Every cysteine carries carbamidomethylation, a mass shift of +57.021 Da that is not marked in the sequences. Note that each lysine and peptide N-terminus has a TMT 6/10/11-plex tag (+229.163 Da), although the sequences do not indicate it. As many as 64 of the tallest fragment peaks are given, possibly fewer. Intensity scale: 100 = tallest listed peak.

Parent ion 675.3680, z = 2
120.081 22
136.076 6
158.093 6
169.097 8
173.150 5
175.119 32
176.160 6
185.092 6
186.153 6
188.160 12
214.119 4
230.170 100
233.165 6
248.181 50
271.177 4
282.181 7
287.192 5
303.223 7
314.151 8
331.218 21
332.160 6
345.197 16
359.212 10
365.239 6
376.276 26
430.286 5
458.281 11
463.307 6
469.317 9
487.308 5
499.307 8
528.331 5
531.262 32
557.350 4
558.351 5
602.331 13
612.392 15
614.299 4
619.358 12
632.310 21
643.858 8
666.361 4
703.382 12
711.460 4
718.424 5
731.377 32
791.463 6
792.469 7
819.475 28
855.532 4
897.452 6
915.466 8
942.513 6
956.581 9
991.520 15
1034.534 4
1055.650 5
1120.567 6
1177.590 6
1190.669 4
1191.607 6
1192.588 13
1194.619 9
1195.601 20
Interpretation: EGDTVPSFLR 0.99
PTMs: only the fixed ones | Calculated monoisotopic mass: 1348.7190 Da | Protein: Rho GTPase-activating protein 9 (ARHGAP9, Q9BRR9) | Organism: Homo sapiens | Precursor neutral mass: 1348.721 Da | Order taken from the database: G2-D3, P6-S7, F8-L9
Labelled peaks: 230.170 -> cleaved tag, 731.377 -> b5, 531.262 -> b3, 175.119 -> y1, 819.475 -> y7, 120.081 -> imm F, 632.310 -> b4, 331.218 -> a1, 991.520 -> y9, 602.331 -> y5-NH3, 619.358 -> y5, 703.382 -> a5, 359.212 -> b1, 314.151 -> internal PSF-H2O, 915.466 -> b7, 332.160 -> internal PSF, 897.452 -> b7-H2O, 158.093 -> y1-NH3, 718.424 -> y6, 666.361 -> prec-H2O++, 614.299 -> b4-H2O, 271.177 -> y2-NH3

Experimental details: Sample species: Homo sapiens. Experimental condition: material: lung tissue; clinical group: never-smoker lung adenocarcinoma without EGFR or ALK alteration; extract: tryptic peptides, high-pH reversed-phase fraction, global proteome; fraction: 7. Digested with trypsin. Fragmentation was carried out by HCD, with Q Exactive as the instrument.